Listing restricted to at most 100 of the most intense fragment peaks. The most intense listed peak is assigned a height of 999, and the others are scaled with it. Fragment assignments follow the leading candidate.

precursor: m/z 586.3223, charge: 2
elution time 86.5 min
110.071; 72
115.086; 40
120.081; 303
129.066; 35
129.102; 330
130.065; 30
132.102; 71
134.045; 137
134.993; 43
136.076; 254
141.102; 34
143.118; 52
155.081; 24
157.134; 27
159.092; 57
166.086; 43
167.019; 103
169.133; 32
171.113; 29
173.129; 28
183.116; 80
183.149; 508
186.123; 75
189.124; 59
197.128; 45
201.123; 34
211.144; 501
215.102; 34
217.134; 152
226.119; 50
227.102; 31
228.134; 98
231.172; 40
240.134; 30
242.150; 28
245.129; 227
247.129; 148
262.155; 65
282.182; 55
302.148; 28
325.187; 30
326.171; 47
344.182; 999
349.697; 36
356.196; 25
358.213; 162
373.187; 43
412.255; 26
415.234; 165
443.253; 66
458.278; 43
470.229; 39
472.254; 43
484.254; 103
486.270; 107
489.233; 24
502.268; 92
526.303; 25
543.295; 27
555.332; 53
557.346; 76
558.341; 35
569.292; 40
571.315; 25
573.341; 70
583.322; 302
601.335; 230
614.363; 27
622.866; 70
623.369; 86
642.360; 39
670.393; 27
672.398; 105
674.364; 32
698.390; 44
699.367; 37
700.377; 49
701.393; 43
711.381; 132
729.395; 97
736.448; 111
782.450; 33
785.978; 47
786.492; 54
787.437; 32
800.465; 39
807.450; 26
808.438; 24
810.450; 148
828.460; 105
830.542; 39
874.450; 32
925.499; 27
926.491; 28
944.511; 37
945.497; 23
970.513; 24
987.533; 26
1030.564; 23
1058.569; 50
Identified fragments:
120.08 → immonium F
129.07 → b(2)
134.05 → y(1)
228.13 → b(3)
247.13 → y(2)
325.19 → b(4)
326.17 → y(3)-18
344.18 → y(3)
358.21 → internal PFL
415.23 → internal PFLG
443.25 → y(4)
472.25 → b(5)
502.27 → internal PFLGS
569.29 → y(6)-18
601.34 → internal PFLGSV
614.36 → a(7)
642.36 → b(7)
701.39 → a(8)
711.38 → b(8)-18
729.40 → b(8)
800.47 → a(9)
810.45 → b(9)-18
828.46 → b(9)
926.49 → y(9)-18
944.51 → y(9)
Possible sequences:
  AGVPFLGSVPLD (confident)
Mods: none
Molecular formula: C55H86N12O16
Theoretical neutral mass: 1170.6285 Da
Mass error: +1.3 ppm
Intensity explained: 38%
Bonds covered: 9 of 11
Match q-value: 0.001
From protein: Cytosolic Fe-S cluster assembly factor NUBP2 (NUBP2, Q9Y5Y2)
Protein's organism: Homo sapiens
Order taken from the database: A1-G2, L6-G7

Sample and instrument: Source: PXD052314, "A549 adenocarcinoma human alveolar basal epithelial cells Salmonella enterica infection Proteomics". The study's record names Escherichia coli and Homo sapiens. Sample details: strain: A549; material: cells. Enzyme field: none; sample not digested. Which instrument and fragmentation? Orbitrap Exploris 480 and HCD.